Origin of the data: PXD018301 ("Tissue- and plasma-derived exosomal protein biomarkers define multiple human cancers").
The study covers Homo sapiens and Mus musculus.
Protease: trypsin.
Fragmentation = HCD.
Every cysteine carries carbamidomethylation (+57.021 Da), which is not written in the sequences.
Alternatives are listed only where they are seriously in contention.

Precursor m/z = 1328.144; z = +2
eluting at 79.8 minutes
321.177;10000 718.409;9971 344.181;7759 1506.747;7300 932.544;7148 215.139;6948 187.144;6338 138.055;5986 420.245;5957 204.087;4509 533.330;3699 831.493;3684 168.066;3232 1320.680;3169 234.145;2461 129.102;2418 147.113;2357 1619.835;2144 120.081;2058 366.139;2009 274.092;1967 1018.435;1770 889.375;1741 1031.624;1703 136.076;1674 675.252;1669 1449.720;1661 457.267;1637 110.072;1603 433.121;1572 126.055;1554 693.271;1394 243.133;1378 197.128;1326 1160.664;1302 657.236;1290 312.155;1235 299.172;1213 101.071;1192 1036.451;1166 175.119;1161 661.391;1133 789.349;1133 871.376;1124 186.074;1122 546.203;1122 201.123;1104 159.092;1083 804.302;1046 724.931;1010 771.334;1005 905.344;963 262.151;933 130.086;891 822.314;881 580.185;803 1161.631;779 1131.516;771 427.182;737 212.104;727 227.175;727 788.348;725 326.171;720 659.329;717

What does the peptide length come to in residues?
Peptide length = 24 residues.

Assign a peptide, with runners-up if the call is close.
TIELSDDDFLGECEVTLGQIVSSK (0.99)

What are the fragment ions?
Q immonium at 101.071; F immonium at 120.081; y1-18 at 129.102; y1-17 at 130.086; y1 at 147.113; a2 at 187.144; b2-18 at 197.128; LS internal at 201.123; b2 at 215.139; y2 at 234.145; IE internal at 243.133; LGQ internal at 299.172; y3 at 321.177; b3-18 at 326.171; b3 at 344.181; y4 at 420.245; SDDD internal at 433.121; b4 at 457.267; y5 at 533.330; b6 at 659.329; y6 at 661.391; y7 at 718.409; y8 at 831.493; b8-18 at 871.376; b8 at 889.375; y9 at 932.544; b9-18 at 1018.435; b9 at 1036.451; b10-18 at 1131.516; y11 at 1160.664; y12 at 1320.680; y13 at 1449.720; y14 at 1506.747; y15 at 1619.835

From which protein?
Copine-3 (Cpne3, Q8BT60, Mus musculus), residues 86 to 109.

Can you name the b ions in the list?
b2, b3, b4, b6, b8 and b9.